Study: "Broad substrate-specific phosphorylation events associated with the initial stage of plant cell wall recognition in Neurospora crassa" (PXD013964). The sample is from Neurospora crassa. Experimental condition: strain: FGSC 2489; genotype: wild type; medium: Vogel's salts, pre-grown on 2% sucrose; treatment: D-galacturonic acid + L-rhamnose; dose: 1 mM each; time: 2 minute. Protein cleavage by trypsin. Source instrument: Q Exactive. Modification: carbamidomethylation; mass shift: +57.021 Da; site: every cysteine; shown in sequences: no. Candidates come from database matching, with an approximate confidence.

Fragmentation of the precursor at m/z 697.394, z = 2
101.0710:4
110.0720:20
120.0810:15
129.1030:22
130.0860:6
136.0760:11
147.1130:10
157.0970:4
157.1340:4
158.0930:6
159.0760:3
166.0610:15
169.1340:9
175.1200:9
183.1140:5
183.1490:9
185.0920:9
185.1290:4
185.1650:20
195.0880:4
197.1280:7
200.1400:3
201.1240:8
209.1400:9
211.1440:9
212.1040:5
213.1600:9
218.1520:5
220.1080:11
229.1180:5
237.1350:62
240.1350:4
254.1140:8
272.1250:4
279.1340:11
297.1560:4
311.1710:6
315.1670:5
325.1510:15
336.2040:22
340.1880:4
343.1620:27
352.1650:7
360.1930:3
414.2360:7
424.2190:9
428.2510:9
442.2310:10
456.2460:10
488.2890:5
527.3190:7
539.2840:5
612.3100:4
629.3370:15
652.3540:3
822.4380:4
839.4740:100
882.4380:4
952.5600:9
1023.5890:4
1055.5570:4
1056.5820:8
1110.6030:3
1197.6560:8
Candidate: VPSSAIPIPNVSGR
Conf.: 99%
Chemical formula: C61H104N18O19; Explained intensity: 38%; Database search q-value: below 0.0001; Protein's organism: Neurospora crassa; Order not shown by the fragments: V1-P2, P7-I8, P9-G13
Annotation:
101.0710:4 ?
110.0720:20 ?
120.0810:15 ?
129.1030:22 ?
130.0860:6 ?
136.0760:11 ?
147.1130:10 ?
157.0970:4 ?
157.1340:4 ?
158.0930:6 y1-NH3
159.0760:3 ?
166.0610:15 ?
169.1340:9 a2
175.1200:9 y1
183.1140:5 ?
183.1490:9 ?
185.0920:9 ?
185.1290:4 ?
185.1650:20 ?
195.0880:4 ?
197.1280:7 b2
200.1400:3 ?
201.1240:8 ?
209.1400:9 ?
211.1440:9 ?
212.1040:5 ?
213.1600:9 ?
218.1520:5 ?
220.1080:11 ?
229.1180:5 ?
237.1350:62 ?
240.1350:4 ?
254.1140:8 internal PSS-H2O
272.1250:4 internal PSS
279.1340:11 ?
297.1560:4 ?
311.1710:6 internal PNV
315.1670:5 ?
325.1510:15 ?
336.2040:22 ?
340.1880:4 ?
343.1620:27 internal PSSA
352.1650:7 ?
360.1930:3 ?
414.2360:7 a5
424.2190:9 b5-H2O
428.2510:9 ?
442.2310:10 b5
456.2460:10 internal PSSAI
488.2890:5 ?
527.3190:7 ?
539.2840:5 ?
612.3100:4 y6-NH3
629.3370:15 y6
652.3540:3 ?
822.4380:4 y8-NH3
839.4740:100 y8
882.4380:4 ?
952.5600:9 y9
1023.5890:4 y10
1055.5570:4 ?
1056.5820:8 ?
1110.6030:3 ?
1197.6560:8 y12